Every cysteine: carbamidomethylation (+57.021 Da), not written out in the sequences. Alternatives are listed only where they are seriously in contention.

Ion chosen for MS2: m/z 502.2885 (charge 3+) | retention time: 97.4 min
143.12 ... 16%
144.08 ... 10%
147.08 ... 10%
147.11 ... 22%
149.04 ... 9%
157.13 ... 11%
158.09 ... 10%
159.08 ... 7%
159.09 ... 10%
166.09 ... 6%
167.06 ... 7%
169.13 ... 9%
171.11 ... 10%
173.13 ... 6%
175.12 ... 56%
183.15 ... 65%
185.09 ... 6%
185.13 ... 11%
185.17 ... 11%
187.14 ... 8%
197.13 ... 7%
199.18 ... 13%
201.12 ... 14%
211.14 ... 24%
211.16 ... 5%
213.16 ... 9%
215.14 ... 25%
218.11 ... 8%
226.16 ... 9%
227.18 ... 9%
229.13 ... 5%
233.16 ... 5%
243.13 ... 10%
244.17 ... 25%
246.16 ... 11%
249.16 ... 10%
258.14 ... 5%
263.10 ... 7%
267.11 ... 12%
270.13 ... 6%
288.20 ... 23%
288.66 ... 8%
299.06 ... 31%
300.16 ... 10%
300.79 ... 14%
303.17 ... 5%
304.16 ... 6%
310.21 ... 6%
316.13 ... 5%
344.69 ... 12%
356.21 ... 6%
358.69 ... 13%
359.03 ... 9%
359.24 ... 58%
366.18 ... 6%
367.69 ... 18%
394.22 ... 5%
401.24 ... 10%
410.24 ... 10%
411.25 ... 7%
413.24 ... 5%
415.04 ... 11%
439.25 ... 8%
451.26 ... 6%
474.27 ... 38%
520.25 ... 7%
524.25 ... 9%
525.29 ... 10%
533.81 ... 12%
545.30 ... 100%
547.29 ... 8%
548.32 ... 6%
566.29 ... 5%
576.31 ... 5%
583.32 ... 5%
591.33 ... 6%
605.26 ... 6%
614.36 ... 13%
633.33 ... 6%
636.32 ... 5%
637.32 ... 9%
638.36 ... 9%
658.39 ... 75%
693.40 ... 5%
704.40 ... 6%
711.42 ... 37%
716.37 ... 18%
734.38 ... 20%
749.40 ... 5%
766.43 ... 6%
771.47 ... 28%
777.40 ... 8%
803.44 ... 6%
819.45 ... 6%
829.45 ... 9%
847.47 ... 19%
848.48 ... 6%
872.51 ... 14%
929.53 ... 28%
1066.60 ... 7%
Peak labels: y1 = 175.12, y2 = 246.16, y3 = 359.24, y4 = 474.27, y5 = 545.30, y6 = 658.39, y7 = 771.47, y8 = 872.51, y9 = 929.53, y10 = 1066.60, y10++ = 533.81, y13++ = 704.40, b2 = 211.14, b3 = 310.21, b4 = 439.25, b5 = 576.31, b5++ = 288.66, b6 = 633.33, b7 = 734.38, b7++ = 367.69, b8 = 847.47, y1-NH3 = 158.09, y2-NH3 = 229.13, y10-NH3++ = 525.29, b7-H2O = 716.37, b7-H2O++ = 358.69, b8-H2O = 829.45, a2 = 183.15, a5 = 548.32, internal LA-CO = 157.13, internal GT = 159.08, internal LA = 185.13, internal LV-CO = 185.17, internal TI-CO = 187.14, internal TI-H2O = 197.13, internal IL-CO = 199.18, internal LV = 213.16, internal TI = 215.14, internal IL = 227.18, internal EH = 267.11, internal LAD = 300.16, internal ILAD = 413.24
Potential peptides:
1) PLVEHGTILADIAR (almost certain)
Mods: none | Calculated monoisotopic mass: 1503.8409 Da | Share of listed intensity explained: 60% | Bonds covered: 13 of 13 | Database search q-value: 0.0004 | Observed mass: 1503.844 Da

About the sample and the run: Organism(s): Rattus norvegicus. Sample details: strain: Sprague-Dawley; material: liver; treatment: none (standard diet alone); dose: 0 mg/kg body weight; medium: standard diet; time: 12 weeks. Proteins were cut into peptides with trypsin. Recorded with HCD fragmentation (instrument: Q Exactive).